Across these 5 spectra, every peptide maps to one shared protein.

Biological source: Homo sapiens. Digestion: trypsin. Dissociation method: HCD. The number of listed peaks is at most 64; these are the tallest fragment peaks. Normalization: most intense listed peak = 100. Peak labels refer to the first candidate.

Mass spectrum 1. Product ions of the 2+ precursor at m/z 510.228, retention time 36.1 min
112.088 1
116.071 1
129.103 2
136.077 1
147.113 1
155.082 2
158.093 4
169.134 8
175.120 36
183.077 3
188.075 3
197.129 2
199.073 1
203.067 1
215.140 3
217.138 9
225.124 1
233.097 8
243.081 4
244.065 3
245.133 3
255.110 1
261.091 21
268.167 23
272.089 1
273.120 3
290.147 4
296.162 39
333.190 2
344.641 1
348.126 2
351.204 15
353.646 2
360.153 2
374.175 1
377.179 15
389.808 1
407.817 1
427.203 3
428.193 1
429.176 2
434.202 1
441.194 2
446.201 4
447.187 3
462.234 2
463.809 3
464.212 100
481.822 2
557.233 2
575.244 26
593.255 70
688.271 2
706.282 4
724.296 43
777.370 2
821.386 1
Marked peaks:
y(1)	175.12
y(2)	290.15
y(3)	377.18
y(4)	464.21
y(5)	593.26
y(6)	724.30
b(2)	183.08
b(3)	296.16
b(4)	427.20
y(1)-NH3	158.09
y(2)-NH3	273.12
y(3)-NH3	360.15
y(4)-H2O	446.20
y(4)-NH3	447.19
y(5)-H2O	575.24
y(6)-H2O	706.28
y(6)-H2O²⁺	353.65
a(2)	155.08
a(3)	268.17
int. SD	203.07
int. IM-CO	217.14
int. ME-CO	233.10
int. ME-H2O	243.08
int. IM	245.13
int. ME	261.09
int. MES	348.13
int. IME	374.18
imm R-NH3	112.09
Candidate peptides:
#1 [Gln->pyro-Glu]-QAIMESSDR (0.99)

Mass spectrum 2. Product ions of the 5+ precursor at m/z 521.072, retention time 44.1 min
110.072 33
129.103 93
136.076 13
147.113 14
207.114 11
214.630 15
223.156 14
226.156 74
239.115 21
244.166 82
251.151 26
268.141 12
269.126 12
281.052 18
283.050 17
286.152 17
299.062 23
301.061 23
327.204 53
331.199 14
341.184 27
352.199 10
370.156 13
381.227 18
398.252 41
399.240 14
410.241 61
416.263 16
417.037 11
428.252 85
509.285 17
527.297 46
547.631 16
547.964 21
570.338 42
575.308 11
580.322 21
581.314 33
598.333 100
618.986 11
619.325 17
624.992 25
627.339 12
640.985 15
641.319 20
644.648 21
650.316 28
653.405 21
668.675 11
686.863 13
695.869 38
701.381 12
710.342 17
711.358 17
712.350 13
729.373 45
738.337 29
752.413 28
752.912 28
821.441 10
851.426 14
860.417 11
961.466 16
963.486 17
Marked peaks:
y(1)	147.11
y(2)	244.17
y(3)	331.20
y(4)	428.25
y(4)²⁺	214.63
y(6)	653.41
y(6)²⁺	327.20
y(11)²⁺	627.34
y(12)²⁺	695.87
y(13)²⁺	752.41
y(14)³⁺	547.63
y(15)³⁺	581.31
y(16)³⁺	624.99
y(17)³⁺	668.68
b(2)	286.15
b(3)	399.24
b(4)	527.30
b(5)	598.33
b(6)	729.37
b(7)	860.42
b(8)	961.47
b(16)³⁺	650.32
y(1)-H2O	129.10
y(2)-H2O	226.16
y(4)-H2O	410.24
y(12)-H2O²⁺	686.86
b(2)-H2O	268.14
b(2)-NH3	269.13
b(3)-H2O	381.23
b(4)-H2O	509.29
b(5)-H2O	580.32
b(6)-H2O	711.36
b(6)-NH3	712.35
a(5)	570.34
a(6)	701.38
int. HL-CO	223.16
int. TH	239.12
int. HL	251.15
int. THL	352.20
int. MTH	370.16
int. RLQ	398.25
imm H	110.07
y(14)³⁺ iso1	547.96
y(13)²⁺ iso1	752.91
Candidate peptides:
#1 ERLQAMMTHLHMRPSEPKPSPK (0.99)

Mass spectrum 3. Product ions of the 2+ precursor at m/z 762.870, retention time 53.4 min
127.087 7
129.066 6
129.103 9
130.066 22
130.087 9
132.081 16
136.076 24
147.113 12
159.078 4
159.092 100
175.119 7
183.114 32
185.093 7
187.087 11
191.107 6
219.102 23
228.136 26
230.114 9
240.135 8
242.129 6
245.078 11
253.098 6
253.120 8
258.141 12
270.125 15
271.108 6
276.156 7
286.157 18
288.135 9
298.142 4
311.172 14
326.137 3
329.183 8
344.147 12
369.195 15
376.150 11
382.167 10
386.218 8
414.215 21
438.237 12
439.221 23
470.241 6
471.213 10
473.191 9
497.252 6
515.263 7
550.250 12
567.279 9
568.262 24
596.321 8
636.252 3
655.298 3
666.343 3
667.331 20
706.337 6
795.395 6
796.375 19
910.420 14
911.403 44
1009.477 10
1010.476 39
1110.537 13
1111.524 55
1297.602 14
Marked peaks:
y(1)	147.11
y(2)	276.16
y(3)	439.22
y(4)	568.26
y(5)	667.33
y(6)	796.38
y(7)	911.40
y(8)	1010.48
y(9)	1111.52
y(10)	1297.60
b(2)	129.07
b(3)	228.14
b(4)	414.22
b(5)	515.26
y(1)-H2O	129.10
y(1)-NH3	130.09
y(4)-H2O	550.25
b(5)-H2O	497.25
b(6)-H2O	596.32
a(4)	386.22
int. DE	245.08
int. WT-H2O	270.13
int. VW	286.16
int. WT	288.14
int. VDE-H2O	326.14
int. VDE	344.15
int. DEVE	473.19
imm Y	136.08
imm W	159.09
Candidate peptides:
#1 GAVWTVDEVEYQ[Deamidated]K (0.99)

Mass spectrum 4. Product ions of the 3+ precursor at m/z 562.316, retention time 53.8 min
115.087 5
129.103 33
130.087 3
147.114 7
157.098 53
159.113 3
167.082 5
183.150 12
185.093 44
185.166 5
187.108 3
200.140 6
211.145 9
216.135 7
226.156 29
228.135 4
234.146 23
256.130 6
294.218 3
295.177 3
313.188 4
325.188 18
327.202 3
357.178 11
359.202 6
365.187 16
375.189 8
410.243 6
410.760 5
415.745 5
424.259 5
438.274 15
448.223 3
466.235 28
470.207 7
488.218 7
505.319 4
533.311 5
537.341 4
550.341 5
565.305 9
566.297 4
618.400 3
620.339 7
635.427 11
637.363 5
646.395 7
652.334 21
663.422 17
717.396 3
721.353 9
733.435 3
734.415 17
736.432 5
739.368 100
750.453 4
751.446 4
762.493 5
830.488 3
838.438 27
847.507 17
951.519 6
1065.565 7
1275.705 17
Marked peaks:
y(1)	147.11
y(2)	234.15
y(3)	365.19
y(4)	466.24
y(5)	565.31
y(6)	652.33
y(7)	739.37
y(8)	838.44
y(9)	951.52
y(10)	1065.57
y(12)	1275.71
b(2)	185.09
b(4)	410.24
b(7)	734.42
b(8)	847.51
b(8)²⁺	424.26
y(1)-H2O	129.10
y(1)-NH3	130.09
y(2)-H2O	216.14
y(4)-H2O	448.22
y(7)-H2O	721.35
b(2)-H2O	167.08
b(7)-NH3	717.40
b(7)-NH3²⁺	359.20
b(8)-NH3	830.49
b(8)-NH3²⁺	415.75
a(2)	157.10
int. VS-CO	159.11
int. PL-CO	183.15
int. VS	187.11
int. LN-CO	200.14
int. PL	211.15
int. PK	226.16
int. LN	228.14
int. SPK-H2O	295.18
int. SPK	313.19
int. PLN	325.19
int. NLV	327.20
int. SSVT	375.19
int. PLNL	438.27
int. PLNLV	537.34
int. PKPLN	550.34
int. PKPLNL	663.42
Candidate peptides:
#1 PSPKPLNLVSSVTMSK (0.99)

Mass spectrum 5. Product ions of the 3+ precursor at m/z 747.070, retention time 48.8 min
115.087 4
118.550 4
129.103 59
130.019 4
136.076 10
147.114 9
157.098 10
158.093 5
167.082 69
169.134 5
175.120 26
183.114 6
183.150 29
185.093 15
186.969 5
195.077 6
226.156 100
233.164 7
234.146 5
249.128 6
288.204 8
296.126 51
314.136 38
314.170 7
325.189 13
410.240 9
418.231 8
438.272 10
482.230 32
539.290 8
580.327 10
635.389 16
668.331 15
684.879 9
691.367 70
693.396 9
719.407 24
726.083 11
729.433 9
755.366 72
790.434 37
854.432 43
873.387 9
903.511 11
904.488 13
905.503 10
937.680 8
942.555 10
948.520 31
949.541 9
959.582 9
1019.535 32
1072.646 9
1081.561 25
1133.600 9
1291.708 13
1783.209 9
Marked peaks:
y(1)	147.11
y(2)	234.15
y(4)	482.23
y(6)	668.33
y(7)	755.37
y(8)	854.43
y(10)	1081.56
y(12)	1291.71
b(2)	185.09
b(3)	314.14
b(5)	539.29
b(9)	948.52
b(13)²⁺	693.40
y(1)-H2O	129.10
y(4)-CH4SO	418.23
y(7)-CH4SO	691.37
y(8)-CH4SO	790.43
b(2)-H2O	167.08
b(3)-H2O	296.13
b(13)-NH3²⁺	684.88
a(2)	157.10
int. PK	226.16
int. PLN	325.19
int. PKPS	410.24
int. PLNL	438.27
int. PKPSPK	635.39
Candidate peptides:
#1 PSEPKPSPKPLNLVSSVTM[Oxidation]SK (0.90)

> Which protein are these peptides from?
Forkhead box protein P2 (FOXP2, O15409).

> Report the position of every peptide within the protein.
ERLQAMMTHLHMRPSEPKPSPK (400-421), PSEPKPSPKPLNLVSSVTMSK (413-433), PSPKPLNLVSSVTMSK (418-433), QAIMESSDR (515-523), GAVWTVDEVEYQK (570-582).

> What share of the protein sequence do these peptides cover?
56 of the 715 residues, or 8%.